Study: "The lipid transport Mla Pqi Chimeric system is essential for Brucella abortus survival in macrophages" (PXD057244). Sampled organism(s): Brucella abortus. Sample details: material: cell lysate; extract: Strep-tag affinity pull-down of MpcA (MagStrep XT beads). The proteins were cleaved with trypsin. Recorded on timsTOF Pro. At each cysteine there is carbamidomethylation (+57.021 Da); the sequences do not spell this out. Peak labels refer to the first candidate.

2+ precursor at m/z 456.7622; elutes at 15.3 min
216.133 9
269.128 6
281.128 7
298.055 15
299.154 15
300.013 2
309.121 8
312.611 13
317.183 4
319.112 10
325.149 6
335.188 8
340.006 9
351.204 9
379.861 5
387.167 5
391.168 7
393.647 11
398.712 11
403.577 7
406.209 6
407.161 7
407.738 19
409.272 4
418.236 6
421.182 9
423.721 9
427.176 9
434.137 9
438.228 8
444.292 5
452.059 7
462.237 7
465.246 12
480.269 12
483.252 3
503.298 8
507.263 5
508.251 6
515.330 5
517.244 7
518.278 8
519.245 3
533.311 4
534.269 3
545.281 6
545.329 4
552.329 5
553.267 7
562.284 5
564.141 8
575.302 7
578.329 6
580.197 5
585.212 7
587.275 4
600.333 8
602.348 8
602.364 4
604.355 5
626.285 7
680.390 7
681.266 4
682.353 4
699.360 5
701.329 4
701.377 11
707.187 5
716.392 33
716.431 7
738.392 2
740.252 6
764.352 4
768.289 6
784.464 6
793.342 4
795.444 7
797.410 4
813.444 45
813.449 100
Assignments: 335.188 y3, 545.329 y5, 602.348 y6, 716.392 y7, 813.449 y8, 465.246 b5, 578.329 b6, 216.133 y2-H2O, 317.183 y3-H2O, 699.360 y7-NH3, 795.444 y8-H2O, 398.712 y8-NH3²⁺
Proposed peptides:
- VPNGPLTSK (very strong, 99%)
Theoretical neutral mass: 911.5076 Da | Backbone bonds with an ion: 6 of 8 | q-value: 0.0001 | Source protein: ferredoxin--NADP(+) reductase (fpr, Q57F28) | Residues: 72-80 | Organism: Brucella abortus | Precursor neutral mass: 911.510 Da | Order taken from the database: T7-K9